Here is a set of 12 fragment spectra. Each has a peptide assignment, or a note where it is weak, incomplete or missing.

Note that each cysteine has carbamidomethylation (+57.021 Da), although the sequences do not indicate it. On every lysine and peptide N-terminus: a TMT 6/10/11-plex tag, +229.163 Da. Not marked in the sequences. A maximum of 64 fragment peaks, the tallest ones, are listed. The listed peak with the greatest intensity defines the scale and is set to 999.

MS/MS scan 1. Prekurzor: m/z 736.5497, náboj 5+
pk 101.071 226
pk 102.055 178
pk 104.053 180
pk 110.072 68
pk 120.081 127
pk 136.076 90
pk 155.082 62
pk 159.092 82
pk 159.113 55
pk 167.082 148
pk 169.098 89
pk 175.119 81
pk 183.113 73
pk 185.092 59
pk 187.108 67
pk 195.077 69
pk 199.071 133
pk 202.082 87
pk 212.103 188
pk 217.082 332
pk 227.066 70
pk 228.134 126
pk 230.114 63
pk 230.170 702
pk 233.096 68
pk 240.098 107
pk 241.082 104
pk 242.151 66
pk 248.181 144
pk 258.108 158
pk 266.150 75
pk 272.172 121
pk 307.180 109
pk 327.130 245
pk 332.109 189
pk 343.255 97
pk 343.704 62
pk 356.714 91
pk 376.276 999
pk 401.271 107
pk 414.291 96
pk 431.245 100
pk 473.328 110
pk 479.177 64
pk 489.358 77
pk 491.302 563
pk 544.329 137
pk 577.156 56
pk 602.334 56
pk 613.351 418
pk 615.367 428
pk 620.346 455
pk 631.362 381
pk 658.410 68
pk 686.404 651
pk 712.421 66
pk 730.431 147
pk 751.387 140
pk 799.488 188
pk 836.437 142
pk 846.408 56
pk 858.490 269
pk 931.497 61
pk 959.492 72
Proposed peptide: none found

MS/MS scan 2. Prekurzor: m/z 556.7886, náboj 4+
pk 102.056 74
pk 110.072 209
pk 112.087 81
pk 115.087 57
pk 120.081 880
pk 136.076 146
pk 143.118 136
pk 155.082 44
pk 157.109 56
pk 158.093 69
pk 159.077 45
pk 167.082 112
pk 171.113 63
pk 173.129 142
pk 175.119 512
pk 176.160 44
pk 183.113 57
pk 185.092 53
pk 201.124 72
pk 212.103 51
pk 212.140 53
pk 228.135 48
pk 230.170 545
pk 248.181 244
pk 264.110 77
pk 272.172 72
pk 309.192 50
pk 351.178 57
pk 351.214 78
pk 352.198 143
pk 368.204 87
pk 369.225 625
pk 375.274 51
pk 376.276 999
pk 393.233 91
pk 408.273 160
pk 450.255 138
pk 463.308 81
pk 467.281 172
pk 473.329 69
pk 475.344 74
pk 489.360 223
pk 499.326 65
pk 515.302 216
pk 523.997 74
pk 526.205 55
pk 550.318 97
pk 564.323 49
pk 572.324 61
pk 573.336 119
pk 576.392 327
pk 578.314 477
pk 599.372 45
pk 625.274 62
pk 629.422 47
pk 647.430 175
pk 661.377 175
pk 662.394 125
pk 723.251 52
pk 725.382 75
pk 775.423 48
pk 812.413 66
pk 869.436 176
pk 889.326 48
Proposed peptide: YGQFSGLNPGGRPIT(ph)PPR isolated at M+1 (very strong)
Mods: phosphorylation on T15
Calculated mass: 2222.1200 Da
Peak identities: 120.081 F immonium | 369.225 y3 | 230.170 intact tag | 175.119 y1 | 578.314 b3 | 515.302 y10-H3PO4++ | 869.436 b6 | 136.076 Y immonium | 352.198 y3-NH3 | 450.255 b2 | 143.118 GL-CO internal | 662.394 y6-H3PO4 | 550.318 a3 | 393.233 b1 | 368.204 PGGR internal | 112.087 R-NH3 immonium | 351.214 y3-H2O | 725.382 b4 | 272.172 y2 | 158.093 y1-NH3 | 812.413 b5 | 171.113 GL internal | 572.324 y11-H3PO4++ | 157.109 y1-H2O | 212.103 NP internal | 228.135 LN internal | 155.082 PG internal

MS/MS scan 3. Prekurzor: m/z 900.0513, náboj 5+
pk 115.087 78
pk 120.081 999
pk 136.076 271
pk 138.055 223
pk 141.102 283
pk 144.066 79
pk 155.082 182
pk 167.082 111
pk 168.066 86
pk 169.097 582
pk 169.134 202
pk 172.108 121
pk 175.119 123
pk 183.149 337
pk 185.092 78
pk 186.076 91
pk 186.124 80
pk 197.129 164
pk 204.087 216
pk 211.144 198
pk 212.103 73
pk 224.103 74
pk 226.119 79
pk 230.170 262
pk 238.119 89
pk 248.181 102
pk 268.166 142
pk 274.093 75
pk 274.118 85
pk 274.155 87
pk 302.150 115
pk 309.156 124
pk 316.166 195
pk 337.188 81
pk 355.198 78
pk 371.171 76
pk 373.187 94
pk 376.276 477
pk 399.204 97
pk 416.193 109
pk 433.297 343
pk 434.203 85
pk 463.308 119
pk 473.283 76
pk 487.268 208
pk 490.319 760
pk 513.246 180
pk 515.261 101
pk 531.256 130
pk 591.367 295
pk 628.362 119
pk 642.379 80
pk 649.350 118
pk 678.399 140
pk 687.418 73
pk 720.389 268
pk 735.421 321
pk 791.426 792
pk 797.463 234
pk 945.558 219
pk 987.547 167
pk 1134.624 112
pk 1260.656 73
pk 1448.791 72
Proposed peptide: no confident match

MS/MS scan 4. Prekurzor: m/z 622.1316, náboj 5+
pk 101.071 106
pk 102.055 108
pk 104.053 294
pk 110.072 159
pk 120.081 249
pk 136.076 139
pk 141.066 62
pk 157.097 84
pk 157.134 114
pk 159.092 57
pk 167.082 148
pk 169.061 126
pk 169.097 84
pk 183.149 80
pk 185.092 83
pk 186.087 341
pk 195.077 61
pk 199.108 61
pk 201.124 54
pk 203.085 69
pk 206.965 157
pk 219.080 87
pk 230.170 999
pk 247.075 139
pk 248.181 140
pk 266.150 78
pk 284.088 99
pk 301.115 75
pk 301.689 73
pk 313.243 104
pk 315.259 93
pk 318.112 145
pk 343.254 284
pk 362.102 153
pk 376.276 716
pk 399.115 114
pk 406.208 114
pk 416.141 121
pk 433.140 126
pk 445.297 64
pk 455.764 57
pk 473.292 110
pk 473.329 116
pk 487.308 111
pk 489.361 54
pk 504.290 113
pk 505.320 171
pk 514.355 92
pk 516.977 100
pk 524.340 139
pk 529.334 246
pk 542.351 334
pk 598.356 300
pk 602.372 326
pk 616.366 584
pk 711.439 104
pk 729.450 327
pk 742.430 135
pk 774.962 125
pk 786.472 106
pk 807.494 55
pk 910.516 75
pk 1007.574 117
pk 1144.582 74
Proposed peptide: unknown

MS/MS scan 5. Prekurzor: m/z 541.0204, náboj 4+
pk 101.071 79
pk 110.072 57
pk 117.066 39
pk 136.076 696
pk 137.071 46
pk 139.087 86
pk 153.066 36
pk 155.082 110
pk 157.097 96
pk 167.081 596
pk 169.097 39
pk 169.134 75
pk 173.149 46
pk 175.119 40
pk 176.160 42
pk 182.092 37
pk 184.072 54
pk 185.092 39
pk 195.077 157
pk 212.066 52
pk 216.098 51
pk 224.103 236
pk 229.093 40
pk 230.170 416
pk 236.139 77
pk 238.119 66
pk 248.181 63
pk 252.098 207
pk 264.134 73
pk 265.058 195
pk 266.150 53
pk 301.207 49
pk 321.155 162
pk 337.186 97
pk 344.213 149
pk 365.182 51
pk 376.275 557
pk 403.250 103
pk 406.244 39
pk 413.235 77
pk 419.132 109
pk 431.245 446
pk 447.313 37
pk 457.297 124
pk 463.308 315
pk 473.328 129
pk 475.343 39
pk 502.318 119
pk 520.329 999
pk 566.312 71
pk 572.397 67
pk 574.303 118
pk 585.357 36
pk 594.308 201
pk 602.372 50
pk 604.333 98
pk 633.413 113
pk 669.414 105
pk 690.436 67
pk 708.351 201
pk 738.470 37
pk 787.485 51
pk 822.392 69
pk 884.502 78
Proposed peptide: no confident match

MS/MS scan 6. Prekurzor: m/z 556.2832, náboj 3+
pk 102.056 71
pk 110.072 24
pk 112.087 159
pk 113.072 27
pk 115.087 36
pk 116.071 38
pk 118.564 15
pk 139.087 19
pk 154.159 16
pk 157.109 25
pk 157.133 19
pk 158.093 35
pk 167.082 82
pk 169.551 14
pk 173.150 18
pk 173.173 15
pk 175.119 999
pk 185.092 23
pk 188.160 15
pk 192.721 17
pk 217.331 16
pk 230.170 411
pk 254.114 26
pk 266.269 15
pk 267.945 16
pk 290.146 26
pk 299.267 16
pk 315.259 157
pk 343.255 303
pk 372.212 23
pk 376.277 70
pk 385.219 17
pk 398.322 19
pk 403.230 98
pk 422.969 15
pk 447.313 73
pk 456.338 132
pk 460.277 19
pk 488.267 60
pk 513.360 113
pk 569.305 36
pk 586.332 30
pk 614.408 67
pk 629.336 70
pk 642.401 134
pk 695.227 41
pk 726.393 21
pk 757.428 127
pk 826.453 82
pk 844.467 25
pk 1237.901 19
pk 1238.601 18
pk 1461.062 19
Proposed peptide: IIGEDS(ph)PSRLDR (very strong)
Mods: phosphorylation on S6
Calculated mass: 1665.8290 Da
Mass error: -0.7 ppm
Peak identities: 175.119 y1 | 230.170 intact tag | 343.255 b1 | 112.087 R-NH3 immonium | 315.259 a1 | 642.401 b4 | 456.338 b2 | 757.428 b5 | 513.360 b3 | 403.230 y3 | 826.453 b6-H3PO4 | 167.082 PS-H2O internal | 102.056 E immonium | 629.336 y5-NH3 | 614.408 a4 | 569.305 PSRLD internal | 158.093 y1-NH3 | 290.146 y2 | 157.109 y1-H2O | 372.212 y6++ | 185.092 PS internal | 726.393 y6-NH3 | 385.219 y3-H2O

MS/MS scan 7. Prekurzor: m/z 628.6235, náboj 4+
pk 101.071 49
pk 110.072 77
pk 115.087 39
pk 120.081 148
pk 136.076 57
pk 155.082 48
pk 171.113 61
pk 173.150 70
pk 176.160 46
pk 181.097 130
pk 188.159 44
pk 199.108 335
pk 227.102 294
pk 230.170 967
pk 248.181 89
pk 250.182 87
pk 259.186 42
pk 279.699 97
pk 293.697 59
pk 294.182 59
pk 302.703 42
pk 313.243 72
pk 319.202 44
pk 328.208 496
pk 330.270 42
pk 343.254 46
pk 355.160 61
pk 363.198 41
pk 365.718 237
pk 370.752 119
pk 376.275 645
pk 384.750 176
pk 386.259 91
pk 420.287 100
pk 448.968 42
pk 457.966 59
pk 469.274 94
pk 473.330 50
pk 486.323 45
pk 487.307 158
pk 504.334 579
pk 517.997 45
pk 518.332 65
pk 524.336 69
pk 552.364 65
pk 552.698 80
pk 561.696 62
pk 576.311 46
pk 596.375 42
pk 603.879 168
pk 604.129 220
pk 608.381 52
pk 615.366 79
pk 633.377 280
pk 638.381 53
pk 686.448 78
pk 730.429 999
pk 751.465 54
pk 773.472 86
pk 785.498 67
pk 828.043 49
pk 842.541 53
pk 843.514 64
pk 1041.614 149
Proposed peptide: no confident match

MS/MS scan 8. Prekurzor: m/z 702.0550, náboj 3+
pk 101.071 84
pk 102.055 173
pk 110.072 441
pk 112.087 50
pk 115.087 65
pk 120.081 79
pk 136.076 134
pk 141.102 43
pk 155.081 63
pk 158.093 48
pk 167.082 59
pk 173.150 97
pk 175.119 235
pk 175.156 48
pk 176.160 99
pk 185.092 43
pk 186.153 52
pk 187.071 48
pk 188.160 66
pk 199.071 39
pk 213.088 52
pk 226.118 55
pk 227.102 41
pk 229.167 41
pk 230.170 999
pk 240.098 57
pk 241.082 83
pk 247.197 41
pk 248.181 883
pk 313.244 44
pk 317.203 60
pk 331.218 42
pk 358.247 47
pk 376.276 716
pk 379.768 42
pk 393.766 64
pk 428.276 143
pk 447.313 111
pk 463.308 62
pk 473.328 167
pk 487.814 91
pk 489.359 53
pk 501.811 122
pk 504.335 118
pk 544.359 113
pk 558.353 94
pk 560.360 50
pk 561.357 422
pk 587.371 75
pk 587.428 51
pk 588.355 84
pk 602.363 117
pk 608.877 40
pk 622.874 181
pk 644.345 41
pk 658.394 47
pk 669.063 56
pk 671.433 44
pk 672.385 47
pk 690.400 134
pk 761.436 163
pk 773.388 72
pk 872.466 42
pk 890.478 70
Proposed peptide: KQAS(ph)FLEAEGGAK isolated at M+1 (very strong)
Mods: phosphorylation on S4
Calculated mass: 2102.1382 Da
Peak identities: 230.170 intact tag | 376.276 y1 | 561.357 y4 | 622.874 b7-H3PO4++ | 102.055 E immonium | 761.436 y6 | 428.276 b4-H3PO4++ | 690.400 y5 | 501.811 b5-H3PO4++ | 504.335 y3 | 447.313 y2 | 558.353 b6-H3PO4++ | 101.071 Q immonium | 120.081 F immonium | 890.478 y7 | 393.766 b3++ | 669.063 precursor-H3PO4+++ | 587.428 b1 | 672.385 y5-H2O | 658.394 b8-H3PO4++ | 358.247 b2++ | 872.466 y7-H2O

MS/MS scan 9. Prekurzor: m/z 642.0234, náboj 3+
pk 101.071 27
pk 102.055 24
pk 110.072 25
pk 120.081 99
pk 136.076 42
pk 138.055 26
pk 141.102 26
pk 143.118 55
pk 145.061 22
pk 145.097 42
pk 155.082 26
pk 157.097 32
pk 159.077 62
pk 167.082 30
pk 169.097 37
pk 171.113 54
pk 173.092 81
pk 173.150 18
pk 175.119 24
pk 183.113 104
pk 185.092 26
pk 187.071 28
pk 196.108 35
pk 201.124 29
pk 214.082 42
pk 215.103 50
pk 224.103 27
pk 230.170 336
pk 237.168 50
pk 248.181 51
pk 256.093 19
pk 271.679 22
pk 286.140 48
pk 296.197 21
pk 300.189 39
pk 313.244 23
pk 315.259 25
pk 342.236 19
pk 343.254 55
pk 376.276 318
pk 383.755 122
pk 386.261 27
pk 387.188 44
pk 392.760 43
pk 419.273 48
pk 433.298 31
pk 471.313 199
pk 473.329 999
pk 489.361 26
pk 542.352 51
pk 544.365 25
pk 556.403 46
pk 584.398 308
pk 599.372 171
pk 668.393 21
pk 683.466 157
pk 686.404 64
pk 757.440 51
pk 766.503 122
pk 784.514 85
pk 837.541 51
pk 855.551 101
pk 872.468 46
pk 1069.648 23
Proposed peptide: IQIVTAVDASGS(ph)PK (very strong)
Mods: phosphorylation on S12
Calculated mass: 1923.0484 Da
Mass error: -0.0 ppm
Peak identities: 473.329 y2 | 230.170 intact tag | 376.276 y1 | 584.398 b3 | 471.313 b2 | 599.372 y4-H3PO4 | 683.466 b4 | 766.503 b5-H2O | 183.113 VT-H2O internal | 855.551 b6 | 784.514 b5 | 173.092 TA internal | 686.404 y5-H3PO4 | 159.077 AS internal | 143.118 AV-CO internal | 343.254 b1 | 171.113 AV internal | 837.541 b6-H2O | 542.352 y3-H3PO4 | 757.440 y6-H3PO4 | 215.103 VD internal | 237.168 y2++ | 286.140 AVD internal | 872.468 y7-H3PO4 | 556.403 a3 | 387.188 TAVD internal | 145.097 TA-CO internal | 300.189 y4-H3PO4++ | 201.124 VT internal | 187.071 DA internal | 101.071 Q immonium | 155.082 TA-H2O internal | 315.259 a1 | 1069.648 b8 | 145.061 SG internal | 271.679 y3-H3PO4++

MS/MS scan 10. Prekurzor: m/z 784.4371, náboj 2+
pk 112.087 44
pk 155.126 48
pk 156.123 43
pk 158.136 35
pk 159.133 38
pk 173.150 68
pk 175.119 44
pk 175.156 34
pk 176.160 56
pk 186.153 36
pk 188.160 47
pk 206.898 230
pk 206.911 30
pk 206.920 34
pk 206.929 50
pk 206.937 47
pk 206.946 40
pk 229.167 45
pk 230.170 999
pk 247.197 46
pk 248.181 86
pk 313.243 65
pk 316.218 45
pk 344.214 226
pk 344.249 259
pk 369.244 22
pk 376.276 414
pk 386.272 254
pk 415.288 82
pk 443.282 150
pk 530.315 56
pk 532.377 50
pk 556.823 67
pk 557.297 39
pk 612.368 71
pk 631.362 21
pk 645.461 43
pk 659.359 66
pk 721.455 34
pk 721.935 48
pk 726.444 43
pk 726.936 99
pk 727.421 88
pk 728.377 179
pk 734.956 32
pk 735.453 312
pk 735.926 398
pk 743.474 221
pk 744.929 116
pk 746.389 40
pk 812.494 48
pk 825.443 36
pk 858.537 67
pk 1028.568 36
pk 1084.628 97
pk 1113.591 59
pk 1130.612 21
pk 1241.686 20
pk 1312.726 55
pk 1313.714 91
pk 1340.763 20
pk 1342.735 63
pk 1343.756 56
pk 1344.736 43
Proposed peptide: RPESGS(ph)IRK (moderate); RPES(ph)GSIRK (very weak)
Same sequence; the site is what is uncertain.
Peak identities for the first candidate: 230.170 intact tag | 376.276 y1 | 735.453 precursor-H3PO4++ | 386.272 b1 | 1084.628 y8-H3PO4 | 612.368 b3 | 858.537 y6-H3PO4 | 532.377 y2 | 112.087 R-NH3 immonium | 645.461 y3 | 825.443 b6-H3PO4

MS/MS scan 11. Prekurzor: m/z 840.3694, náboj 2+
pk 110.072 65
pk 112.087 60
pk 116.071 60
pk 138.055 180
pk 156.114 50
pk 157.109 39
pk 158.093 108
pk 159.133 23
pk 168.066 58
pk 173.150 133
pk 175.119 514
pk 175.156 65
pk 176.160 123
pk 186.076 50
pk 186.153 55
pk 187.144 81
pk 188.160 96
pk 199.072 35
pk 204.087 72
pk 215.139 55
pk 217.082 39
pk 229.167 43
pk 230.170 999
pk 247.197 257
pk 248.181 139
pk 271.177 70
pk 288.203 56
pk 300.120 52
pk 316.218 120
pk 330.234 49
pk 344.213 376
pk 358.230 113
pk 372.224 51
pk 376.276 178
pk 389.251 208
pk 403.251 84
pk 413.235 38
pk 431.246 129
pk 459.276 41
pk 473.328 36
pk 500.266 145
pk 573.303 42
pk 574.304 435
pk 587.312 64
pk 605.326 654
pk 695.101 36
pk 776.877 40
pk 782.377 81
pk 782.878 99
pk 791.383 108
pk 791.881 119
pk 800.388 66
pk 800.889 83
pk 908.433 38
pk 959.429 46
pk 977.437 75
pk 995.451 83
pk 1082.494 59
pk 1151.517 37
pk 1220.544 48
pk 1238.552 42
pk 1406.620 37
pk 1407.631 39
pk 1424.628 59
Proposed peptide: NSS(ph)SSSTDSETLR (very strong)
Mods: phosphorylation on S3
Calculated mass: 1678.7250 Da
Mass error: -0.4 ppm
Peak identities: 230.170 intact tag | 605.326 y5 | 175.119 y1 | 344.213 b1 | 389.251 y3 | 500.266 b3-H3PO4 | 431.246 b2 | 316.218 a1 | 791.881 precursor-H3PO4++ 13C | 791.383 precursor-H3PO4++ | 158.093 y1-NH3 | 403.251 a2 | 187.144 TL-CO internal | 977.437 b8-H3PO4 | 271.177 y2-NH3 | 112.087 R-NH3 immonium | 1082.494 y10 | 288.203 y2 | 215.139 TL internal | 372.224 y3-NH3 | 1238.552 y12-H3PO4 | 217.082 TD internal | 157.109 y1-H2O | 908.433 y8 | 413.235 b2-H2O | 1151.517 y11-H3PO4 | 199.072 TD-H2O internal

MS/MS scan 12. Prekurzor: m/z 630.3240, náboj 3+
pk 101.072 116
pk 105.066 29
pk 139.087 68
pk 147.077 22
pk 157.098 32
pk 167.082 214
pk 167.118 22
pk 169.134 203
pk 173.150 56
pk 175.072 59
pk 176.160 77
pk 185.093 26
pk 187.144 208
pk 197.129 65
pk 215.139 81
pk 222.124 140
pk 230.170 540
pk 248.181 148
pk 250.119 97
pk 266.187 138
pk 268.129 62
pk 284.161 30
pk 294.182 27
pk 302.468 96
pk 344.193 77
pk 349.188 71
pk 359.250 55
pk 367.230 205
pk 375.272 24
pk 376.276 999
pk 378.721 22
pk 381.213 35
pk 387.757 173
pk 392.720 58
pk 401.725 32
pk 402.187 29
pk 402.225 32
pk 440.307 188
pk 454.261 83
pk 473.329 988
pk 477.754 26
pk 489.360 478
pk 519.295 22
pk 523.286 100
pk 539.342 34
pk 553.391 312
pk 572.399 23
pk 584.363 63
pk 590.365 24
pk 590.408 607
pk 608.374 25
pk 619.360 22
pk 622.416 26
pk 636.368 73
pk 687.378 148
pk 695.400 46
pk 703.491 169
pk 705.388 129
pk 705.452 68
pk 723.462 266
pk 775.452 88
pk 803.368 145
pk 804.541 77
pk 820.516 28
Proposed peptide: HSS(ph)IS(ph)PSTLTLK (strong)
Mods: phosphorylation on S3 and phosphorylation on S5
Calculated mass: 1887.9514 Da
Mass error: -0.6 ppm
Peak identities: 376.276 y1 | 590.408 y3 | 230.170 intact tag | 489.360 y2 | 367.230 b1 | 703.491 y4 | 803.368 b5-H3PO4 | 523.286 b3-H3PO4 | 454.261 b2 | 804.541 y5 | 636.368 b4-H3PO4 | 359.250 y1-NH3 | 402.187 b5-H3PO4++ | 572.399 y3-H2O

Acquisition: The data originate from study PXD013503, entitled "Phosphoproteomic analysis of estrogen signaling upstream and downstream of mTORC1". Derived from Homo sapiens. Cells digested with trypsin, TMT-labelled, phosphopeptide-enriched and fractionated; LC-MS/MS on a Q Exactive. The peptides were measured on Q Exactive.